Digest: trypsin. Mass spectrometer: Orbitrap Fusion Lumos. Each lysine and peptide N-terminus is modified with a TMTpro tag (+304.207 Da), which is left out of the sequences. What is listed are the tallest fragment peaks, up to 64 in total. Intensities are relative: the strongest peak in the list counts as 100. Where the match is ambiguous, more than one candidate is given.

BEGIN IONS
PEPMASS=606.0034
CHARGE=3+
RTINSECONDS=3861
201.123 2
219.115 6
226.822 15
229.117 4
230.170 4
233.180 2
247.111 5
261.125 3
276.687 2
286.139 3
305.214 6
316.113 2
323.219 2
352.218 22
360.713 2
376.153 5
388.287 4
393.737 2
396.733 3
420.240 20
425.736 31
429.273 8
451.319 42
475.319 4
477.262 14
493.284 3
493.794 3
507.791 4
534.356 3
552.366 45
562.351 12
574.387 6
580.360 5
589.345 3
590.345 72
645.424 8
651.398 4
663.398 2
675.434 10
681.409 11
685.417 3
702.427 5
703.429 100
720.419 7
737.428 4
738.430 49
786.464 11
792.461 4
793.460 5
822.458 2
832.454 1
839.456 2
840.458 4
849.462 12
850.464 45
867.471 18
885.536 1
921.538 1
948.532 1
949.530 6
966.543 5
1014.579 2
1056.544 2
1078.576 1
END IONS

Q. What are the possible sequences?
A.
1. N(deam)GLLM(ox)VEGETK [0.99]

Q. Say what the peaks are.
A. VE-CO internal = 201.123, M(ox)V-CO internal = 219.115, VE internal = 229.117, M(ox)V internal = 247.111, LM(ox) internal = 261.125, y2++ = 276.687, VEG internal = 286.139, cleaved tag = 305.214, EGE internal = 316.113, y4-H2O++ = 360.713, M(ox)VE internal = 376.153, b1 = 420.240, y1 = 451.319, b2 = 477.262, y2-H2O = 534.356, y2 = 552.366, a3 = 562.351, b3 = 590.345, y3-H2O = 663.398, a4 = 675.434, y3 = 681.409, b4-H2O = 685.417, b4 = 703.429, y4-H2O = 720.419, y4 = 738.430, b5-CH4SO = 786.464, b5-H2O = 832.454, y5-H2O = 849.462, b5 = 850.464, y5 = 867.471, b6-CH4SO = 885.536, a6 = 921.538, y6-H2O = 948.532, b6 = 949.530, y6 = 966.543, b7-CH4SO = 1014.579, b7 = 1078.576

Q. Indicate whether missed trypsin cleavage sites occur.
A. Zero missed sites.

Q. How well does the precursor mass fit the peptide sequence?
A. The error is -3.4 ppm relative to the theoretical m/z of 606.0054.